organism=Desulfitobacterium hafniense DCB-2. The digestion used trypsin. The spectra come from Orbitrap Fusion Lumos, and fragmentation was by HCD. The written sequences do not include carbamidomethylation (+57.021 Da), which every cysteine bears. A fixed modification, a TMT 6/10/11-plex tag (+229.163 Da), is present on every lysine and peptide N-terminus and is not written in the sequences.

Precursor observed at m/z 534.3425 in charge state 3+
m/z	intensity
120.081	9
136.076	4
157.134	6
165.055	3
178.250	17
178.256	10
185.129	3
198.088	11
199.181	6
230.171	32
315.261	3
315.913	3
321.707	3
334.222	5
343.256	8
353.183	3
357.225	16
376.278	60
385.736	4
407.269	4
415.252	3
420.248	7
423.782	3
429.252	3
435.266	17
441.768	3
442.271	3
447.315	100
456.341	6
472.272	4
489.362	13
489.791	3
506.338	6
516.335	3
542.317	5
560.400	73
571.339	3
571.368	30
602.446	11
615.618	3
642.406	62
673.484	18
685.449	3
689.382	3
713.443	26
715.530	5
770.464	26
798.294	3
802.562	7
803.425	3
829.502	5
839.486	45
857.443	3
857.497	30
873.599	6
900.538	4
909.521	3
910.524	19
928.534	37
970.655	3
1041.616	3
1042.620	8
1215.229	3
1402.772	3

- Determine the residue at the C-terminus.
  Lysine, written K.

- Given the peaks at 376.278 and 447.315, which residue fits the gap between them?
  Subtraction gives 71.037, which matches the residue mass of alanine (A) (71.037).

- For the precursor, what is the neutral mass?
  1600.006 Da = 3 × (m/z − 1.00728).

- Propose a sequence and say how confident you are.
  - ILDAAGSAILAK	very high

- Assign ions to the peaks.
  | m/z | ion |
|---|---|
| 157.13 | AI-CO internal |
| 185.13 | AI internal |
| 230.17 | cleaved tag |
| 315.26 | a1 |
| 343.26 | b1 |
| 376.28 | y1 |
| 447.32 | y2 |
| 456.34 | b2 |
| 560.40 | y3 |
| 571.37 | b3 |
| 642.41 | b4 |
| 673.48 | y4 |
| 685.45 | a5 |
| 713.44 | b5 |
| 770.46 | b6 |
| 829.50 | a7 |
| 839.49 | b7-H2O |
| 857.50 | b7 |
| 900.54 | a8 |
| 910.52 | b8-H2O |
| 928.53 | b8 |
| 1041.62 | b9 |